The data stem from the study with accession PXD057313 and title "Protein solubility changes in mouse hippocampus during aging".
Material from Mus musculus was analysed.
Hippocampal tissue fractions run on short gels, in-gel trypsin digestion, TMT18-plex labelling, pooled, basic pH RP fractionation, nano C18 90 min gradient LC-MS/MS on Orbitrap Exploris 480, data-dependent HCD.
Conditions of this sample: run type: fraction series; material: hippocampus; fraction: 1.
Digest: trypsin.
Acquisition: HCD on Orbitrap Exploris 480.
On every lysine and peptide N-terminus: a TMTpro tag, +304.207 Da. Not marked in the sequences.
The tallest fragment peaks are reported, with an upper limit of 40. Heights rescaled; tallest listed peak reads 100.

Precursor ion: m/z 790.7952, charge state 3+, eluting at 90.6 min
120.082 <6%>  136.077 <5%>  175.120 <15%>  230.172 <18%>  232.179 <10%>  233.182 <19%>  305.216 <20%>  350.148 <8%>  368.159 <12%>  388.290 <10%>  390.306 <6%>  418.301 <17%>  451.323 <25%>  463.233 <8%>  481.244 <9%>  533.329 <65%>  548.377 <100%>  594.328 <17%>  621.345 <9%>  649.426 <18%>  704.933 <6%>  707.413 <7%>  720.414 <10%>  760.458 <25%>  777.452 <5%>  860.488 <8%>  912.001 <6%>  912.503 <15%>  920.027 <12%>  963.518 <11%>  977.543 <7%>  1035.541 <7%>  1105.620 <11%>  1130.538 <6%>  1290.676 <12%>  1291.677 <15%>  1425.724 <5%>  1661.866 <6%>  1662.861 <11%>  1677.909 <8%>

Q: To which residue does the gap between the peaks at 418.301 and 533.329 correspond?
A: The residue matching the gap of 115.028 is aspartate (D), residue mass 115.027.

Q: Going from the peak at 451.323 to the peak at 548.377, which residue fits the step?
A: The interval measures 97.054 and matches proline (P), residue mass 97.053.

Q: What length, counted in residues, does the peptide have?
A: Peptide length = 14 residues.

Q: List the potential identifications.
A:
#1 LDPFADGGKTPDPK, probability 99%

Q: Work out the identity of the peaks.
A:
  451.323 y1
  548.377 y2
  760.458 y4
  418.301 b1
  533.329 b2
  777.452 b4
  963.518 b6
  912.001 b12^2+
  390.306 a1
  120.082 Imm-F
  305.216 whole tag

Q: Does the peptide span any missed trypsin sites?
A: The count is 1, after K9.

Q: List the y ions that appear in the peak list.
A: y1, y2 and y4.

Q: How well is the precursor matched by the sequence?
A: From the calculated m/z, 790.7877, an error of +9.5 ppm follows.

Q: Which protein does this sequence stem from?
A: Splicing factor 3B subunit 1 (Sf3b1, Q99NB9), residues 133 to 146.